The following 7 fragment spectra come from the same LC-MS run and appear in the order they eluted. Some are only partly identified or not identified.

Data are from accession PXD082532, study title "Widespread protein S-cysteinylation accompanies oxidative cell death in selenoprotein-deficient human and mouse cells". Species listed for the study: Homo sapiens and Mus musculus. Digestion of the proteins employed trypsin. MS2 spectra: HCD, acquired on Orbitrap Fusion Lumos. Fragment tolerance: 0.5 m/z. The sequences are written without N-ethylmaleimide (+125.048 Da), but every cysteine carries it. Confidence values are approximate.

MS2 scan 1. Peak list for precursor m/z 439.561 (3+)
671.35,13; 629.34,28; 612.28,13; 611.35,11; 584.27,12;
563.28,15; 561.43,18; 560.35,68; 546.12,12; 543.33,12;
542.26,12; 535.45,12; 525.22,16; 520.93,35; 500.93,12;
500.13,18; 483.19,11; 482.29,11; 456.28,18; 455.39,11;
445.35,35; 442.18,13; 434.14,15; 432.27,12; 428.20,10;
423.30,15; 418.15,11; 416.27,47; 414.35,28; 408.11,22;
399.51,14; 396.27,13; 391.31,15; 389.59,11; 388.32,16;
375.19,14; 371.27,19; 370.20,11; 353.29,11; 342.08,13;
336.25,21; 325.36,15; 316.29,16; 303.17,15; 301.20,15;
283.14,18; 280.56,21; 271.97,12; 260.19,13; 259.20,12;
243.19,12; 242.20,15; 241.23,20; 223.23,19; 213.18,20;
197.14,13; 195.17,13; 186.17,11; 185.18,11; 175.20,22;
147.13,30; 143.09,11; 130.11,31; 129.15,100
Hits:
1. [Acetyl]-EAKSETSGPQIK (highly likely, 85%)
Matched intensity: 18%; Bond coverage: 5 of 11; Neutral mass: 1315.661 Da
Identified fragments:
671.35,13 (?); 629.34,28 (y6); 612.28,13 (?); 611.35,11 (?); 584.27,12 (?);
563.28,15 (?); 561.43,18 (?); 560.35,68 (?); 546.12,12 (?); 543.33,12 (?);
542.26,12 (y5); 535.45,12 (?); 525.22,16 (?); 520.93,35 (?); 500.93,12 (?);
500.13,18 (?); 483.19,11 (?); 482.29,11 (?); 456.28,18 (?); 455.39,11 (?);
445.35,35 (?); 442.18,13 (?); 434.14,15 (?); 432.27,12 (?); 428.20,10 (?);
423.30,15 (?); 418.15,11 (?); 416.27,47 (?); 414.35,28 (?); 408.11,22 (?);
399.51,14 (?); 396.27,13 (?); 391.31,15 (?); 389.59,11 (?); 388.32,16 (y3 or b7^2+);
375.19,14 (?); 371.27,19 (b3); 370.20,11 (?); 353.29,11 (?); 342.08,13 (?);
336.25,21 (?); 325.36,15 (?); 316.29,16 (?); 303.17,15 (?); 301.20,15 (?);
283.14,18 (?); 280.56,21 (?); 271.97,12 (?); 260.19,13 (y2); 259.20,12 (?);
243.19,12 (?); 242.20,15 (?); 241.23,20 (?); 223.23,19 (?); 213.18,20 (?);
197.14,13 (?); 195.17,13 (?); 186.17,11 (?); 185.18,11 (?); 175.20,22 (?);
147.13,30 (y1); 143.09,11 (?); 130.11,31 (?); 129.15,100 (y1-H2O)

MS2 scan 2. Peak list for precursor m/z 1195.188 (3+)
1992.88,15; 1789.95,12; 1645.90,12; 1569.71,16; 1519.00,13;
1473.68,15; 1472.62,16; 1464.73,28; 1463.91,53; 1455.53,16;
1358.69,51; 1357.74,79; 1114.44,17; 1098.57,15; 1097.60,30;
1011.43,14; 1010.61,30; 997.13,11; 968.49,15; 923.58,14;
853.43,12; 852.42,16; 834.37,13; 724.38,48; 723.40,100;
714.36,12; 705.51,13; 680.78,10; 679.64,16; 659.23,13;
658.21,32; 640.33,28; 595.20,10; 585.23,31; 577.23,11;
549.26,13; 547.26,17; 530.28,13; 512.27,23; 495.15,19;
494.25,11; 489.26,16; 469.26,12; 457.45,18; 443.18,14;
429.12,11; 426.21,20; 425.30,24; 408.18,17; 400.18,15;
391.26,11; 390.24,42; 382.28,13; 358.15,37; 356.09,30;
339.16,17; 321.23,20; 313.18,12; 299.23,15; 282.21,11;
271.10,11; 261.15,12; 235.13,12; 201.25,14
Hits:
1. [Delta:H(2)C(2)]-QGSGSSQPMEVQEGYGFGSGDDPYSSAEPHVSGVK (highly likely, 90%)
Matched intensity: 67%; Bond coverage: 17 of 34; Neutral mass: 3582.542 Da
Identified fragments:
1992.88,15 (y20); 1789.95,12 (?); 1645.90,12 (?); 1569.71,16 (y15-H2O); 1519.00,13 (?);
1473.68,15 (y14 isotope); 1472.62,16 (y14); 1464.73,28 (?); 1463.91,53 (y28^2+); 1455.53,16 (?);
1358.69,51 (y13 isotope); 1357.74,79 (y13); 1114.44,17 (b11); 1098.57,15 (y11 isotope); 1097.60,30 (y11);
1011.43,14 (y10 isotope); 1010.61,30 (y10); 997.13,11 (y20^2+); 968.49,15 (y19^2+); 923.58,14 (y9);
853.43,12 (?); 852.42,16 (y8); 834.37,13 (y8-H2O); 724.38,48 (y7 isotope); 723.40,100 (y7);
714.36,12 (?); 705.51,13 (?); 680.78,10 (?); 679.64,16 (y13^2+); 659.23,13 (b7 isotope);
658.21,32 (b7); 640.33,28 (b7-H2O or y19-H2O^3+); 595.20,10 (?); 585.23,31 (?); 577.23,11 (?);
549.26,13 (y11^2+); 547.26,17 (?); 530.28,13 (b6); 512.27,23 (b6-H2O); 495.15,19 (?);
494.25,11 (?); 489.26,16 (y5); 469.26,12 (?); 457.45,18 (?); 443.18,14 (b5);
429.12,11 (?); 426.21,20 (?); 425.30,24 (b5-H2O); 408.18,17 (?); 400.18,15 (?);
391.26,11 (y4 isotope); 390.24,42 (y4); 382.28,13 (?); 358.15,37 (?); 356.09,30 (b4);
339.16,17 (b4-NH3); 321.23,20 (?); 313.18,12 (?); 299.23,15 (b3); 282.21,11 (b3-NH3);
271.10,11 (a3); 261.15,12 (?); 235.13,12 (?); 201.25,14 (?)

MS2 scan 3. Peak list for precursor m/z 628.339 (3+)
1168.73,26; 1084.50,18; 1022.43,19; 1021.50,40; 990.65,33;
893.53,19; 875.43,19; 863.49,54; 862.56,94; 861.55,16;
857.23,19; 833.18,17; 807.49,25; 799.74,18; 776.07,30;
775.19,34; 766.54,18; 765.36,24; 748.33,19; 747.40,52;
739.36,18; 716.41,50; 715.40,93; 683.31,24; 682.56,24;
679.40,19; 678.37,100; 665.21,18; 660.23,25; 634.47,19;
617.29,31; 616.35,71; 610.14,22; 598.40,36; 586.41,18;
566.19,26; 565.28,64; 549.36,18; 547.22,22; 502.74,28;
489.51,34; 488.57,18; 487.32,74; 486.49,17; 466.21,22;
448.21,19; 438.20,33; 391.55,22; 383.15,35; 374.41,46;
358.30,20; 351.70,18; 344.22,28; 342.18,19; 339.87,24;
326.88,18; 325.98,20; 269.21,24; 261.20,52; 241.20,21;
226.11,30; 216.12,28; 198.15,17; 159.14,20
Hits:
1. [Acetyl]-TQHGVLSQQFVELINK (more likely than not, 65%)
Neutral mass: 1881.995 Da
Identified fragments:
1168.73,26 (b10); 1084.50,18 (?); 1022.43,19 (b9 isotope); 1021.50,40 (b9); 990.65,33 (y8);
893.53,19 (b8); 875.43,19 (b8-H2O); 863.49,54 (y7 isotope); 862.56,94 (y7); 861.55,16 (y15-H2O^2+);
857.23,19 (?); 833.18,17 (?); 807.49,25 (?); 799.74,18 (?); 776.07,30 (?);
775.19,34 (?); 766.54,18 (?); 765.36,24 (b7); 748.33,19 (?); 747.40,52 (b7-H2O);
739.36,18 (?); 716.41,50 (y6 isotope); 715.40,93 (y6); 683.31,24 (?); 682.56,24 (?);
679.40,19 (b6 isotope); 678.37,100 (b6); 665.21,18 (?); 660.23,25 (?); 634.47,19 (b11^2+);
617.29,31 (y5 isotope); 616.35,71 (y5); 610.14,22 (?); 598.40,36 (y5-H2O); 586.41,18 (?);
566.19,26 (b5 isotope); 565.28,64 (b5); 549.36,18 (?); 547.22,22 (b5-H2O); 502.74,28 (?);
489.51,34 (?); 488.57,18 (?); 487.32,74 (y4); 486.49,17 (?); 466.21,22 (b4);
448.21,19 (b4-H2O); 438.20,33 (b8-H2O^2+ or a4); 391.55,22 (?); 383.15,35 (b7^2+); 374.41,46 (?);
358.30,20 (y6^2+); 351.70,18 (?); 344.22,28 (?); 342.18,19 (?); 339.87,24 (b6^2+);
326.88,18 (?); 325.98,20 (?); 269.21,24 (?); 261.20,52 (y2); 241.20,21 (?);
226.11,30 (?); 216.12,28 (?); 198.15,17 (?); 159.14,20 (?)

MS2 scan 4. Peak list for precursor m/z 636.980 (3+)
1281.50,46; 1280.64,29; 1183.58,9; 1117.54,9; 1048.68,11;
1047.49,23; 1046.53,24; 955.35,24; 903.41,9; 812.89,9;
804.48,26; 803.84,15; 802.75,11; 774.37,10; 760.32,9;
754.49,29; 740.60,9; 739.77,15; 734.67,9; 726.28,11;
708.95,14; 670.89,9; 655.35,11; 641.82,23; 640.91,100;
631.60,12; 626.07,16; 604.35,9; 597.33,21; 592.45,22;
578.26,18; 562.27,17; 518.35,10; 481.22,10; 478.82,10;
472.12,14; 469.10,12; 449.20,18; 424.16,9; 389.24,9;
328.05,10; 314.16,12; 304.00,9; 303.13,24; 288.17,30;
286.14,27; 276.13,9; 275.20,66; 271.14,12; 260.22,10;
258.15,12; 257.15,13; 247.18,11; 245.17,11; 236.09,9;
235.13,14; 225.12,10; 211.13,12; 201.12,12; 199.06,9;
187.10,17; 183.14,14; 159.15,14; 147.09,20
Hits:
1. [Acetyl]-IFVGGIPHNCGETELR (more likely than not, 70%)
Neutral mass: 1907.918 Da
Identified fragments:
1281.50,46 (?); 1280.64,29 (y10); 1183.58,9 (y9); 1117.54,9 (?); 1048.68,11 (?);
1047.49,23 (?); 1046.53,24 (y8); 955.35,24 (?); 903.41,9 (?); 812.89,9 (?);
804.48,26 (?); 803.84,15 (y14^2+); 802.75,11 (?); 774.37,10 (?); 760.32,9 (?);
754.49,29 (y13^2+); 740.60,9 (?); 739.77,15 (?); 734.67,9 (?); 726.28,11 (b7 or y12^2+);
708.95,14 (?); 670.89,9 (?); 655.35,11 (?); 641.82,23 (?); 640.91,100 (y10^2+);
631.60,12 (?); 626.07,16 (?); 604.35,9 (?); 597.33,21 (?); 592.45,22 (y9^2+);
578.26,18 (?); 562.27,17 (?); 518.35,10 (y4); 481.22,10 (?); 478.82,10 (?);
472.12,14 (?); 469.10,12 (?); 449.20,18 (?); 424.16,9 (?); 389.24,9 (?);
328.05,10 (?); 314.16,12 (?); 304.00,9 (?); 303.13,24 (b2); 288.17,30 (y2);
286.14,27 (?); 276.13,9 (?); 275.20,66 (a2); 271.14,12 (y2-NH3); 260.22,10 (?);
258.15,12 (?); 257.15,13 (?); 247.18,11 (?); 245.17,11 (?); 236.09,9 (?);
235.13,14 (?); 225.12,10 (?); 211.13,12 (?); 201.12,12 (?); 199.06,9 (?);
187.10,17 (?); 183.14,14 (?); 159.15,14 (?); 147.09,20 (?)

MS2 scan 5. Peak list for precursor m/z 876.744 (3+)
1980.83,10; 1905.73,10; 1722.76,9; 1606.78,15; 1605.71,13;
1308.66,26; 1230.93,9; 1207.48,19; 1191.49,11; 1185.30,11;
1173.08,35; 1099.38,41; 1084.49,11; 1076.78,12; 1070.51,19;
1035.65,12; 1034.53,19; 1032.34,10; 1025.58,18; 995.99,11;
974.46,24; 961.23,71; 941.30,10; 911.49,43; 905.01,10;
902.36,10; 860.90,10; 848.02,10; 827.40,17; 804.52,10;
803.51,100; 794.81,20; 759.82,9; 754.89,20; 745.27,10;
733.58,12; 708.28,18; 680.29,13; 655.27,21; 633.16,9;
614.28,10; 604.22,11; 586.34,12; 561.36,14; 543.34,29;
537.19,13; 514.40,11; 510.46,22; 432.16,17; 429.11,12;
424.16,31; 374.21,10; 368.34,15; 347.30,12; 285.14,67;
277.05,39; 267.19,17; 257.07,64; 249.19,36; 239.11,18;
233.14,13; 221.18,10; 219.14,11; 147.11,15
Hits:
1. [Acetyl]-ELFEFVTDPSITHENMDAYLSK (more likely than not, 80%)
Neutral mass: 2627.210 Da
Identified fragments:
1980.83,10 (?); 1905.73,10 (?); 1722.76,9 (?); 1606.78,15 (y14 isotope); 1605.71,13 (y14);
1308.66,26 (y11); 1230.93,9 (?); 1207.48,19 (y10 or b10); 1191.49,11 (?); 1185.30,11 (?);
1173.08,35 (?); 1099.38,41 (y19^2+); 1084.49,11 (?); 1076.78,12 (?); 1070.51,19 (y9);
1035.65,12 (?); 1034.53,19 (y18^2+); 1032.34,10 (?); 1025.58,18 (y18-H2O^2+); 995.99,11 (?);
974.46,24 (?); 961.23,71 (y17^2+); 941.30,10 (y8); 911.49,43 (y16^2+); 905.01,10 (?);
902.36,10 (?); 860.90,10 (y15^2+); 848.02,10 (?); 827.40,17 (y7); 804.52,10 (?);
803.51,100 (y14^2+); 794.81,20 (?); 759.82,9 (?); 754.89,20 (y13^2+); 745.27,10 (?);
733.58,12 (?); 708.28,18 (b5); 680.29,13 (a5); 655.27,21 (y11^2+); 633.16,9 (?);
614.28,10 (?); 604.22,11 (y10^2+ or b10^2+); 586.34,12 (?); 561.36,14 (b4); 543.34,29 (b4-H2O);
537.19,13 (?); 514.40,11 (?); 510.46,22 (y4); 432.16,17 (b3); 429.11,12 (?);
424.16,31 (?); 374.21,10 (?); 368.34,15 (?); 347.30,12 (y3); 285.14,67 (b2);
277.05,39 (?); 267.19,17 (b2-H2O); 257.07,64 (a2); 249.19,36 (?); 239.11,18 (?);
233.14,13 (?); 221.18,10 (?); 219.14,11 (?); 147.11,15 (y1)

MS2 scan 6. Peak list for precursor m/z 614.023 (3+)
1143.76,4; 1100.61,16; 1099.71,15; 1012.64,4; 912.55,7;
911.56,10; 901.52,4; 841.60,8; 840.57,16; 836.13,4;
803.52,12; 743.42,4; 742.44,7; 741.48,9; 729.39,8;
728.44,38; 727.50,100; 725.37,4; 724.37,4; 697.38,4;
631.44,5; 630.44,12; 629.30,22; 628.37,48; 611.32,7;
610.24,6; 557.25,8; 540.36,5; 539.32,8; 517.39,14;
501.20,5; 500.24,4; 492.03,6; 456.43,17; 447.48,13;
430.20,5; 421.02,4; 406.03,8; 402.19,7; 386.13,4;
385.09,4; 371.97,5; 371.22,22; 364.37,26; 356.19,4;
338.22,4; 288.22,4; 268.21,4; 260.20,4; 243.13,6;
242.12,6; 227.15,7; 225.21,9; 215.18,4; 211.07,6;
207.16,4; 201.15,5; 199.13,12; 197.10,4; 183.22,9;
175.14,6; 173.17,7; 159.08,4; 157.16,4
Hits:
1. [Acetyl]-LSLSNAISTALPLTQLR (more likely than not, 75%)
Neutral mass: 1839.047 Da
Identified fragments:
1143.76,4 (?); 1100.61,16 (?); 1099.71,15 (y10); 1012.64,4 (y9); 912.55,7 (?);
911.56,10 (y8 or b9-H2O); 901.52,4 (?); 841.60,8 (y7 isotope); 840.57,16 (y7); 836.13,4 (?);
803.52,12 (?); 743.42,4 (?); 742.44,7 (?); 741.48,9 (b7); 729.39,8 (?);
728.44,38 (y6 isotope); 727.50,100 (y6); 725.37,4 (?); 724.37,4 (?); 697.38,4 (?);
631.44,5 (y5 isotope); 630.44,12 (y5); 629.30,22 (b6 isotope); 628.37,48 (b6); 611.32,7 (b6-NH3);
610.24,6 (?); 557.25,8 (b5); 540.36,5 (?); 539.32,8 (b5-H2O); 517.39,14 (y4);
501.20,5 (?); 500.24,4 (?); 492.03,6 (?); 456.43,17 (y8^2+ or b9-H2O^2+); 447.48,13 (y8-H2O^2+);
430.20,5 (?); 421.02,4 (?); 406.03,8 (?); 402.19,7 (?); 386.13,4 (?);
385.09,4 (?); 371.97,5 (?); 371.22,22 (b7^2+); 364.37,26 (y6^2+); 356.19,4 (b3);
338.22,4 (b3-H2O); 288.22,4 (y2); 268.21,4 (?); 260.20,4 (?); 243.13,6 (?);
242.12,6 (?); 227.15,7 (?); 225.21,9 (b2-H2O); 215.18,4 (a2); 211.07,6 (?);
207.16,4 (?); 201.15,5 (?); 199.13,12 (?); 197.10,4 (?); 183.22,9 (?);
175.14,6 (y1); 173.17,7 (?); 159.08,4 (?); 157.16,4 (y1-H2O)

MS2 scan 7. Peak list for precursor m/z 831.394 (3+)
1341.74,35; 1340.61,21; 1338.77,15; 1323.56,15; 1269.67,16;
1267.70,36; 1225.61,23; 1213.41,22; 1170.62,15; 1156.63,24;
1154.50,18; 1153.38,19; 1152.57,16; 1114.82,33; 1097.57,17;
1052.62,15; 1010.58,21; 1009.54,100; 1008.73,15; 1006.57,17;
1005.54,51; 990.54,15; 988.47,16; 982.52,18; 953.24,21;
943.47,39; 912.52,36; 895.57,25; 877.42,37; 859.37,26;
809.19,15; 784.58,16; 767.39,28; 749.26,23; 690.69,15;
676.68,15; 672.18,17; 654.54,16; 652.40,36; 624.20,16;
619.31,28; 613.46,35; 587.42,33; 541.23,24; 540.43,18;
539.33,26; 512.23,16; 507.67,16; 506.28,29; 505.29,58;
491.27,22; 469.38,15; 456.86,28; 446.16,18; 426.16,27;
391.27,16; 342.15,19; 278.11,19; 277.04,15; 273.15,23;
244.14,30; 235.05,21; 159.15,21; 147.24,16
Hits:
1. [Acetyl]-FVHLLDQSDQDFQEELDLMK (about even, 40%)
Neutral mass: 2491.160 Da
Identified fragments:
1341.74,35 (?); 1340.61,21 (b11); 1338.77,15 (?); 1323.56,15 (?); 1269.67,16 (?);
1267.70,36 (y10); 1225.61,23 (b10); 1213.41,22 (?); 1170.62,15 (?); 1156.63,24 (?);
1154.50,18 (?); 1153.38,19 (?); 1152.57,16 (y9); 1114.82,33 (?); 1097.57,17 (b9);
1052.62,15 (?); 1010.58,21 (?); 1009.54,100 (?); 1008.73,15 (?); 1006.57,17 (y8 isotope);
1005.54,51 (y8); 990.54,15 (?); 988.47,16 (y8-NH3); 982.52,18 (b8); 953.24,21 (?);
943.47,39 (?); 912.52,36 (?); 895.57,25 (b7); 877.42,37 (y7); 859.37,26 (?);
809.19,15 (?); 784.58,16 (?); 767.39,28 (b6); 749.26,23 (?); 690.69,15 (?);
676.68,15 (?); 672.18,17 (?); 654.54,16 (?); 652.40,36 (b5); 624.20,16 (?);
619.31,28 (y5); 613.46,35 (b10^2+); 587.42,33 (?); 541.23,24 (?); 540.43,18 (?);
539.33,26 (b4); 512.23,16 (?); 507.67,16 (?); 506.28,29 (y4); 505.29,58 (?);
491.27,22 (?); 469.38,15 (?); 456.86,28 (?); 446.16,18 (?); 426.16,27 (b3);
391.27,16 (y3); 342.15,19 (?); 278.11,19 (y2); 277.04,15 (?); 273.15,23 (?);
244.14,30 (?); 235.05,21 (?); 159.15,21 (?); 147.24,16 (y1)